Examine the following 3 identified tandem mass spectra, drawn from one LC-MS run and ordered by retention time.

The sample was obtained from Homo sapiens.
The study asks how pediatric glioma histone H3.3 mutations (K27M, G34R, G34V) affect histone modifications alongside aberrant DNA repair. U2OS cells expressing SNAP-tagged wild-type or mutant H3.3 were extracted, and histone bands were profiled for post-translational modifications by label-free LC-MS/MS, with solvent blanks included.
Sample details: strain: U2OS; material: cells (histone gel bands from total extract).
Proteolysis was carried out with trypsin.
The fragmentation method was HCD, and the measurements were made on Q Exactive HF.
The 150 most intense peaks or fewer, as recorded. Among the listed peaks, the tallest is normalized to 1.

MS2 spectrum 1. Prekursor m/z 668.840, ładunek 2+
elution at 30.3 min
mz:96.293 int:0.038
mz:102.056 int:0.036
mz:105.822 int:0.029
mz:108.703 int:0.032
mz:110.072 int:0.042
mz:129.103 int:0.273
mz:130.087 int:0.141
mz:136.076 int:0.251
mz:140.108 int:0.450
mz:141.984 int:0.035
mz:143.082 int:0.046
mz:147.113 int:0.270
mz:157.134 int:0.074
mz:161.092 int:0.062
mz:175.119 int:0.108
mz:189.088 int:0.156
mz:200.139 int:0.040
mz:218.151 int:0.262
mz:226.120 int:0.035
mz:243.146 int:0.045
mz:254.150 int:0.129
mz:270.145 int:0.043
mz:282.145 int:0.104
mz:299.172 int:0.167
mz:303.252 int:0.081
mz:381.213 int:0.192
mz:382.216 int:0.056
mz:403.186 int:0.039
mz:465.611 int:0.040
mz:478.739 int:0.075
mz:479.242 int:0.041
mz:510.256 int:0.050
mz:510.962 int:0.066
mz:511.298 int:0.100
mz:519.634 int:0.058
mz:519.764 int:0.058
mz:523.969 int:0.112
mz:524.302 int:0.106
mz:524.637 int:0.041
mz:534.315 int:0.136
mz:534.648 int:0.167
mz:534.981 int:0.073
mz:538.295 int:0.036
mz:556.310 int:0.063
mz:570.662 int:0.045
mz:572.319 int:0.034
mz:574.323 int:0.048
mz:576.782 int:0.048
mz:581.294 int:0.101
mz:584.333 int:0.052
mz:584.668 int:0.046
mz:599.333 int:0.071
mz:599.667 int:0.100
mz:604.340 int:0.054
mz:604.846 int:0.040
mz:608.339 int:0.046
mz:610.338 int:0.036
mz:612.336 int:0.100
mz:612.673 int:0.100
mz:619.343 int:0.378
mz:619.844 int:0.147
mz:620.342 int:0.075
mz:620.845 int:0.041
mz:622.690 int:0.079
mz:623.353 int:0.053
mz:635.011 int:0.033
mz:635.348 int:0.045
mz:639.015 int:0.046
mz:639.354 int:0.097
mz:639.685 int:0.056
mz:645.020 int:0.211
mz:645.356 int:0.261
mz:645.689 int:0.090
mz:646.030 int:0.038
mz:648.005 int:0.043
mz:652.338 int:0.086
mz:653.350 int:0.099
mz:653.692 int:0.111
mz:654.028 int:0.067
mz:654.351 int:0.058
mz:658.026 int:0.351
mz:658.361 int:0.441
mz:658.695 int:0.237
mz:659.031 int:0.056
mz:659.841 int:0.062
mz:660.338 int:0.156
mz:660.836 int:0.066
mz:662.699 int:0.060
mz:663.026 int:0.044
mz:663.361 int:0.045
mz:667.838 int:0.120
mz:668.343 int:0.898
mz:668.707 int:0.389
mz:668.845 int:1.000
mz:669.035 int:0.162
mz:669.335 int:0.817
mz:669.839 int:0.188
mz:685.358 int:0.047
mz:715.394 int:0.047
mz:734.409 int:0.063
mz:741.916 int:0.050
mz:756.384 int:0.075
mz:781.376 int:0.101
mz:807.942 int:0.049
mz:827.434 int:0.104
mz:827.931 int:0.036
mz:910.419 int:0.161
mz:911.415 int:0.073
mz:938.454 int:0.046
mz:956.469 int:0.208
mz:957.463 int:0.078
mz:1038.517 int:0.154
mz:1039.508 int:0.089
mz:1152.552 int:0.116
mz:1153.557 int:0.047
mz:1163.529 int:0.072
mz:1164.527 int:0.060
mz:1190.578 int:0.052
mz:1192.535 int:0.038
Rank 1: K(prop)NKEEAAEYAK (0.85); else (prop)-KNKEEAAEYAK (0.05)
Localization is not certain.
Peak labels (first sequence): y1 = 147.113 | y2 = 218.151 | y3 = 381.213 | y4 = 510.256 | y5 = 581.294 | y6 = 652.338 | y7 = 781.376 | y8 = 910.419 | y9 = 1038.517 | y9²⁺ = 519.764 | y10 = 1152.552 | y10²⁺ = 576.782 | b2 = 299.172 | b4 = 556.310 | b5 = 685.358 | b6 = 756.384 | b7 = 827.434 | b8 = 956.469 | b8²⁺ = 478.739 | b10 = 1190.578 | y1-H2O = 129.103 | y1-NH3 = 130.087 | y2-H2O = 200.139 | b2-NH3 = 282.145 | b4-H2O = 538.295 | b8-H2O = 938.454 | a1 = 157.134 | precursor-H2O²⁺ = 659.841 | precursor-NH3²⁺ = 660.338 | precursor²⁺ = 668.845 | imm. E = 102.056 | imm. Y = 136.076 | y3 isotope = 382.216 | b8²⁺ isotope = 479.242 | precursor-NH3²⁺ isotope = 660.836 | y8 isotope = 911.415 | y10 isotope = 1153.557

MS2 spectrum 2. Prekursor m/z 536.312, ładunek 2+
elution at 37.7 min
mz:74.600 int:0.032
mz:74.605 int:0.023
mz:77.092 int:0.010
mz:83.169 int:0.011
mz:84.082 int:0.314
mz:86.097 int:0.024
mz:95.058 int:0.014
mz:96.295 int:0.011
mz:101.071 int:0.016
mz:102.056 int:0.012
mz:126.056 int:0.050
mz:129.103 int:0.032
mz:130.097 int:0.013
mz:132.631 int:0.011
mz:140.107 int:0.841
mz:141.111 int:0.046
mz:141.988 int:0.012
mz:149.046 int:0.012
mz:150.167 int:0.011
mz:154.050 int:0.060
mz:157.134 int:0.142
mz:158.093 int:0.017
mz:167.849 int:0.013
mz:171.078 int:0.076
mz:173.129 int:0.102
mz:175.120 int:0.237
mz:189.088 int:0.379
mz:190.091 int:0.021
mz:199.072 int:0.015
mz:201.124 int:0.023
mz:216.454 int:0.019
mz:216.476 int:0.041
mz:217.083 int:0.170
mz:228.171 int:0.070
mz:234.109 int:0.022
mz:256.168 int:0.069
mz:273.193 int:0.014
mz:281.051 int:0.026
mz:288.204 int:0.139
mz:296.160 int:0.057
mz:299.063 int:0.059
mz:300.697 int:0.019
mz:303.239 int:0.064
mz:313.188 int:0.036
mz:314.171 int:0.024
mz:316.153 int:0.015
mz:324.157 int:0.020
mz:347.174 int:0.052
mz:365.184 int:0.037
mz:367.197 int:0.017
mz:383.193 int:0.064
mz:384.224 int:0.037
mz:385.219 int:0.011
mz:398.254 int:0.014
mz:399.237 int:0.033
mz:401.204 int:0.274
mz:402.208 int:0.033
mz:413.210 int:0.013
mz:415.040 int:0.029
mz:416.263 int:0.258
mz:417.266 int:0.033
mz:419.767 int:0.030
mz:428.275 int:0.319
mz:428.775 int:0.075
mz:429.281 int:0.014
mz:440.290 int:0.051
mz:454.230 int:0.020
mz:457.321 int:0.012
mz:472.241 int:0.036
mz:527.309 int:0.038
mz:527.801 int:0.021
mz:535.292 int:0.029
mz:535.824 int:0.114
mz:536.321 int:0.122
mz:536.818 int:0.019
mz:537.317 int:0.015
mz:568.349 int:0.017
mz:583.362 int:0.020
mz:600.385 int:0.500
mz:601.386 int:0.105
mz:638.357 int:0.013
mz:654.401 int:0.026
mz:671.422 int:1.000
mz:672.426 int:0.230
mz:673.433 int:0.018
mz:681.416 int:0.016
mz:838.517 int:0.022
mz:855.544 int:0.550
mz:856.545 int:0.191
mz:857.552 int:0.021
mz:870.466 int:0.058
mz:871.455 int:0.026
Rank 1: SEK(prop)AK(prop)QLR (0.90)
Peak labels: y1 = 175.120 | y2 = 288.204 | y3 = 416.263 | y4 = 600.385 | y4²⁺ = 300.697 | y5 = 671.422 | y6 = 855.544 | y6²⁺ = 428.275 | b2 = 217.083 | b3 = 401.204 | b4 = 472.241 | y1-NH3 = 158.093 | y3-H2O = 398.254 | y3-NH3 = 399.237 | y4-NH3 = 583.362 | y5-NH3 = 654.401 | y6-NH3 = 838.517 | y6-NH3²⁺ = 419.767 | b2-H2O = 199.072 | b3-H2O = 383.193 | b4-H2O = 454.230 | b5-H2O = 638.357 | a2 = 189.088 | precursor-H2O²⁺ = 527.309 | precursor-NH3²⁺ = 527.801 | internal K(prop)A-CO = 228.171 | internal K(prop)A = 256.168 | internal EK(prop)-H2O = 296.160 | internal K(prop)Q = 313.188 | internal EK(prop) = 314.171 | internal AK(prop)Q = 384.224 | internal K(prop)AK(prop) = 440.290 | internal K(prop)AK(prop)Q = 568.349 | imm. L/I = 86.097 | imm. Q = 101.071 | imm. E = 102.056 | a2 isotope = 190.091 | b3 isotope = 402.208 | y3 isotope = 417.266 | y6²⁺ isotope = 428.775 | y4 isotope = 601.386 | y5 isotope = 672.426 | y5 2nd isotope = 673.433 | y6 isotope = 856.545 | y6 2nd isotope = 857.552

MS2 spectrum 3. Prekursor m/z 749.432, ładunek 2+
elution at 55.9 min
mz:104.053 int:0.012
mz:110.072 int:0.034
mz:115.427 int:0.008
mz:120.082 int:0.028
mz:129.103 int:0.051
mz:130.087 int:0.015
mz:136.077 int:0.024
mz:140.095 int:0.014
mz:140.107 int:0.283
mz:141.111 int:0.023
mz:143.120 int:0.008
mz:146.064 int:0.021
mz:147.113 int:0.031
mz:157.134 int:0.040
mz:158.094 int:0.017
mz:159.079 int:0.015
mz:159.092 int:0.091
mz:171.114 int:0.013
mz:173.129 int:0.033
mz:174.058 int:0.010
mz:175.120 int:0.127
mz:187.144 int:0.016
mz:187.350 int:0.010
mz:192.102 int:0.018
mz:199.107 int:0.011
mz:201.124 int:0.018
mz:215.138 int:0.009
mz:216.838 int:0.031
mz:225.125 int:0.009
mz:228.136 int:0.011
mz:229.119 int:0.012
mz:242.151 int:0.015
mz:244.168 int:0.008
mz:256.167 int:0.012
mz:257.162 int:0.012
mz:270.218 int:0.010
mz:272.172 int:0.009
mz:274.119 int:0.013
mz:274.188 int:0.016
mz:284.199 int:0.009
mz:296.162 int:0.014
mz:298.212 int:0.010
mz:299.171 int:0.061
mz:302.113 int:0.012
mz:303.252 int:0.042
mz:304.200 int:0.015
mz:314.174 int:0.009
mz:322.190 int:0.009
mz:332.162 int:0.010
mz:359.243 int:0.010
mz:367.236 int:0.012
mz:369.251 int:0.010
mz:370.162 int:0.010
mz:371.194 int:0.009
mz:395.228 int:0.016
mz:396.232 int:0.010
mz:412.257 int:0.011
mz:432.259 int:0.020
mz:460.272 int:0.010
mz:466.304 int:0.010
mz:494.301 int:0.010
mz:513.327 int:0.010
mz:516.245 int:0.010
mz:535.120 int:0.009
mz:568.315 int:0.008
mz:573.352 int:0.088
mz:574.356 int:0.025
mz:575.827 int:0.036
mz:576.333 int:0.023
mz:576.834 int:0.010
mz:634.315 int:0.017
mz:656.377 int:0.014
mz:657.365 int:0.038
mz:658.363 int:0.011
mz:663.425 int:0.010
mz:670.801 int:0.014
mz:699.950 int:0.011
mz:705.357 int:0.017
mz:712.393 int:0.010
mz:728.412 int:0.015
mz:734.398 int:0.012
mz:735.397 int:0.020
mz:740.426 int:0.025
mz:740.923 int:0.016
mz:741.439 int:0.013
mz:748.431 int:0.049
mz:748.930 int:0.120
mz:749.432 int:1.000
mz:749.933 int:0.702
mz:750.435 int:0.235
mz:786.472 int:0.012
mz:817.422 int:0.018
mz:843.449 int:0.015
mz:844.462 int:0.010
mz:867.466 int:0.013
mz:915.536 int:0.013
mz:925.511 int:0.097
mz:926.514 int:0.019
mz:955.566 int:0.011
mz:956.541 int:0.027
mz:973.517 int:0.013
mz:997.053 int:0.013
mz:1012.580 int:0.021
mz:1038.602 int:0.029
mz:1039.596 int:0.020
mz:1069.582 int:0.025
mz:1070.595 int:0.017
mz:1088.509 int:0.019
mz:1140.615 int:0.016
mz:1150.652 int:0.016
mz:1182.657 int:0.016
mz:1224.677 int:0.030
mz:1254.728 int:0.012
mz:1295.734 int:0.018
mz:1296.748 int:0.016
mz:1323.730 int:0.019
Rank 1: GGK(prop)LLREDLWVR (0.90)
Peak labels: y1 = 175.120 | y2 = 274.188 | y3 = 460.272 | y4 = 573.352 | y6 = 817.422 | y7 = 973.517 | b3 = 299.171 | b4 = 412.257 | b8 = 925.511 | b9 = 1038.602 | b10 = 1224.677 | b11 = 1323.730 | y1-NH3 = 158.094 | y2-NH3 = 257.162 | y8-NH3 = 1069.582 | y9-NH3 = 1182.657 | b4-NH3 = 395.228 | b6-H2O = 663.425 | precursor-H2O²⁺ = 740.426 | precursor²⁺ = 749.432 | imm. W = 159.092 | y4 isotope = 574.356 | precursor-H2O²⁺ isotope = 740.923 | precursor²⁺ isotope = 749.933 | precursor²⁺ 2nd isotope = 750.435 | b8 isotope = 926.514